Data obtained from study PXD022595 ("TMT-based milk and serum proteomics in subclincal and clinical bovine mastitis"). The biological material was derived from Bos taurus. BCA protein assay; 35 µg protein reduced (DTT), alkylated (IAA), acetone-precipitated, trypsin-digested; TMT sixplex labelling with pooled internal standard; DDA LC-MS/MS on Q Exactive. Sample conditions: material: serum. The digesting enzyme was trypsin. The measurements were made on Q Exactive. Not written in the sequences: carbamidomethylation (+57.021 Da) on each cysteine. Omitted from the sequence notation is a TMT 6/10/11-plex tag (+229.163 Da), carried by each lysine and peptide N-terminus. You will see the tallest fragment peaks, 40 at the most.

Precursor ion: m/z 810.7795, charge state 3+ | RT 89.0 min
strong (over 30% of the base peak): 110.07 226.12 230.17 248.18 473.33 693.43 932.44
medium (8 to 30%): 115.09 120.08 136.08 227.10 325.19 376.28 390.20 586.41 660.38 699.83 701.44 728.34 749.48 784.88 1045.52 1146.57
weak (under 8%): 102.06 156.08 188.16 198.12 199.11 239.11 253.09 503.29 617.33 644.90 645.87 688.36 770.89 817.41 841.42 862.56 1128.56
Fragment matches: [(376.28, "y1+"), (473.33, "y2+"), (586.41, "y3+"), (749.48, "y4+"), (862.56, "y5+"), (390.20, "b1+"), (503.29, "b2+"), (617.33, "b3+"), (688.36, "b4+"), (817.41, "b5+"), (932.44, "b6+"), (1045.52, "b7+"), (1146.57, "b8+"), (699.83, "b10++"), (728.34, "b11++"), (784.88, "b12++"), (841.42, "b13++"), (1128.56, "b8-H2O+"), (239.11, "internal-TH"), (253.09, "internal-HN(+0.98)"), (102.06, "imm. E"), (110.07, "imm. H"), (136.08, "imm. Y"), (230.17, "cleaved tag")]
Match: CINAEDITHN(+0.98)GIIYIPK
How sure: 95%
Formula: C103[13C]8H178N24[15N]2O32S
Mass error: +5.6 ppm
Matched intensity: 64%
Bonds covered: 15 of 16
Protein: Pregnancy zone protein (LOC506828, F1MJK3)
Protein positions: 639-655
Order not fixed by the main ion series: H9-N10